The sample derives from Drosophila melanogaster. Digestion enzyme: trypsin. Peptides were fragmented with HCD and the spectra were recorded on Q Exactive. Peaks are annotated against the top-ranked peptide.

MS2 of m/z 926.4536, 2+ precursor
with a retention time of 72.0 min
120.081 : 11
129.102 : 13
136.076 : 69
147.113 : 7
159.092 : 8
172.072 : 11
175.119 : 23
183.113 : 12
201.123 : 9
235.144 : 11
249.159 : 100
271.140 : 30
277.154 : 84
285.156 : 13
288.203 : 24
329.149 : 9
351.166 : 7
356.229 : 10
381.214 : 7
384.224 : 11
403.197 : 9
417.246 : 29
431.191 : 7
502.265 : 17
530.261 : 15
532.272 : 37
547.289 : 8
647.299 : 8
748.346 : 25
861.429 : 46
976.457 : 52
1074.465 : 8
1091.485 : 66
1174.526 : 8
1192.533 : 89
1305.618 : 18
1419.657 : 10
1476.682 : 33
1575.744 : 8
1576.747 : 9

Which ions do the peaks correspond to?
y1 +R 175.119
y2 +L 288.203
y3 +E 417.246
y4 +D 532.272
y5 +D 647.299
y6 +T 748.346
y7 +I 861.429
y8 +D 976.457
y9 +N(deam) 1091.485
y10 +T 1192.533
y11 +L 1305.618
y12 +N 1419.657
y13 +G 1476.682
y14 +V 1575.744
b2 +LY 277.154
b5 +VGN 547.289
y9-17 1074.465
y10-18 1174.526
b5-17 530.261
a2 249.159
int GN 172.072
int VGN 271.140
int GNL 285.156
int VGNL 384.224
immonium Y 136.076
y14 M+1 1576.747

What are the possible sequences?
LYVGNLTN(deam)DITDDELR
Probability: 0.99
Other candidates: none